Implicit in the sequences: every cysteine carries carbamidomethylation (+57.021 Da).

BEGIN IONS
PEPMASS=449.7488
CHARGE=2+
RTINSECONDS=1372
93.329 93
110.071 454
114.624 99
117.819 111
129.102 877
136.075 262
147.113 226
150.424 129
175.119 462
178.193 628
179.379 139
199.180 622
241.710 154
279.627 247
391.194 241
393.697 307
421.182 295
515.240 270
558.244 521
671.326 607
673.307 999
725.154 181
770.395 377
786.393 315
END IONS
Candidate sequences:
#1 KVLHMDR (0.99)
Modifications: none; Chemical formula: C38H67N13O10S; Monoisotopic mass: 897.4855 Da; Share of listed intensity explained: 34%; Cleavages seen: 5 of 6; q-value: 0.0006; Observed mass: 897.483 Da; Stretches of unproven order: M5-D6
Assigned peaks: 110.071 = Imm-H, 175.119 = y1, 279.627 = y4²⁺, 421.182 = y3, 558.244 = y4, 671.326 = y5, 770.395 = y6

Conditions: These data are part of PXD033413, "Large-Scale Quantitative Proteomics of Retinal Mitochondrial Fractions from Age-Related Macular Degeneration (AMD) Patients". The origin of the sample is Homo sapiens. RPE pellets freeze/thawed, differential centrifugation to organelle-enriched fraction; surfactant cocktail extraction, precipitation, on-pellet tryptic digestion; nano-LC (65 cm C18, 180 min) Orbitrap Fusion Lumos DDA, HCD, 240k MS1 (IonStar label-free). Recorded for this sample: material: retinal pigment epithelium, organelle-enriched fraction; clinical group: early AMD (Minnesota Grading System stage 2). The peptides result from digestion with trypsin. Measured on Orbitrap Fusion Lumos.